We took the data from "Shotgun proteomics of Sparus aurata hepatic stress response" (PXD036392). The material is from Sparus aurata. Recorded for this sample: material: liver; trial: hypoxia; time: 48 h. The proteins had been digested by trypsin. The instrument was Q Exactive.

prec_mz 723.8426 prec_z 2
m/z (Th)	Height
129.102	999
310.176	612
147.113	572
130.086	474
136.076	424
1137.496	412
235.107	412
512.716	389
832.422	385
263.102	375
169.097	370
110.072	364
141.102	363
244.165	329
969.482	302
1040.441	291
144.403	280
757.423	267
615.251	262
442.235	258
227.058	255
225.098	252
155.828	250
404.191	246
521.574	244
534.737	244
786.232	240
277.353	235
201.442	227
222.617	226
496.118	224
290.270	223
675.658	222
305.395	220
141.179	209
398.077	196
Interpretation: DFNTHGHSGALYK
Conf.: 0.99
Also possible: none
Mods: none
Chemical formula: C64H91N19O20
Precursor error: +1.3 ppm
From protein: C-type lectin domain family 4 member M-like (LOC115566268, A0A671U6R0)
Neutral mass: 1445.671 Da
Fragment matches: 147.113: y1, 310.176: y2, 832.422: y8, 969.482: y9, 263.102: b2, 615.251: b5, 512.716: b10(2+), 1137.496: b11, 129.102: y1-H2O, 130.086: y1-NH3, 235.107: a2, 225.098: internal-HS, 110.072: imm H, 136.076: imm Y